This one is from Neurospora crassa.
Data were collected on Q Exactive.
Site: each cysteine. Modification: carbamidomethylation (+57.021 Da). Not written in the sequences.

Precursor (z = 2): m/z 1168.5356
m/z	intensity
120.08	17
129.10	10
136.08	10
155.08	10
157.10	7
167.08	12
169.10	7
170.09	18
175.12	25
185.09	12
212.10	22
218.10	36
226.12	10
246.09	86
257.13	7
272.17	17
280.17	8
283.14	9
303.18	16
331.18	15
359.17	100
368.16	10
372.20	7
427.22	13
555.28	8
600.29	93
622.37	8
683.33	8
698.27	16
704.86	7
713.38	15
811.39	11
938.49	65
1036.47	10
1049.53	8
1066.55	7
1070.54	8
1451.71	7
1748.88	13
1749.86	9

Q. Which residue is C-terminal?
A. That is arginine (R).

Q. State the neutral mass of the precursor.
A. 2335.057 Da, where the mass equals 2 times (m/z − 1.00728).

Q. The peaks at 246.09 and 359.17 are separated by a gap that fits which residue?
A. The gap is 113.08, which matches leucine or isoleucine (L/I), residue mass 113.08.

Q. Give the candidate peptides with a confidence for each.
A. NMIMPSIEQQQPQLPMS[Phospho]QR
Estimated probability: 0.99

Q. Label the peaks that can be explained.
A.
ion	m/z
y1	175.12
y2	303.18
y5	698.27
y8	1036.47
b2	246.09
b3	359.17
y3-H3PO4	372.20
y5-H3PO4	600.29
y6-H3PO4	713.38
y8-H3PO4	938.49
y9-H3PO4	1066.55
y12-H3PO4	1451.71
y15-H3PO4	1748.88
a2	218.10
a3	331.18
internal-PS-CO	157.10
internal-PS-H2O	167.08
internal-PS	185.09
internal-QP	226.12
internal-QQ	257.13
internal-PSIE	427.22
internal-PSIEQ	555.28
internal-PSIEQQ	683.33
y15-H3PO4 13C	1749.86

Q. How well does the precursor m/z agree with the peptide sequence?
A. The calculated value is m/z 1168.5335, and the resulting error is +1.8 ppm.

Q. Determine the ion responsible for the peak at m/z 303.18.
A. Ion: y2. m/z: 303.18. Corresponds to the last 2 residues (QR), charge 1+.

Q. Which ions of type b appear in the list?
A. b2 and b3.

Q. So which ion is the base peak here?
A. The identity of the m/z 359.17 peak is b3: the first 3 residues (NMI), charge 1+.